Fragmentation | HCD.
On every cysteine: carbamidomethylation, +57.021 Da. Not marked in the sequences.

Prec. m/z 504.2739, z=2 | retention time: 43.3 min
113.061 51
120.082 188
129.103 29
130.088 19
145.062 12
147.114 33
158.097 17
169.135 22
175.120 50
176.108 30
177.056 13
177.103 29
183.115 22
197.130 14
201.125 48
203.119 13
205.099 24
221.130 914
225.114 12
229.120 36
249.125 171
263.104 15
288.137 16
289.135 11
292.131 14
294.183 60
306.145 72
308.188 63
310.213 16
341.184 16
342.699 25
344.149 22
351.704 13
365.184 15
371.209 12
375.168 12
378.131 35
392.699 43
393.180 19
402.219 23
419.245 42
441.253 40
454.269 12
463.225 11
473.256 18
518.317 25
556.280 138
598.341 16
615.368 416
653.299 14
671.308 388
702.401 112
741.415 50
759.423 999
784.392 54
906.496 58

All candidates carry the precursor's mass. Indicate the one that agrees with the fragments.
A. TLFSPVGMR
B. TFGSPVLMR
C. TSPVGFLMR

Best fit: B
Matched fragment ions of the b and y series: 2 for A, 12 for B and 3 for C.

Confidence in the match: 99%
What each peak is:
175.120	y1
419.245	y3
518.317	y4
615.368	y5
308.188	y5 2+
702.401	y6
351.704	y6 2+
759.423	y7
906.496	y8
249.125	b2
306.145	b3
393.180	b4
289.135	y2-NH3
402.219	y3-NH3
598.341	y5-NH3
342.699	y6-H2O 2+
741.415	y7-H2O
371.209	y7-H2O 2+
288.137	b3-H2O
375.168	b4-H2O
221.130	a2
365.184	a4
145.062	internal GS
169.135	internal PV-CO
177.103	internal FG-CO
197.130	internal PV
205.099	internal FG
292.131	internal FGS
310.213	internal PVL
341.184	internal GSPV
441.253	internal PVLM
120.082	Imm-F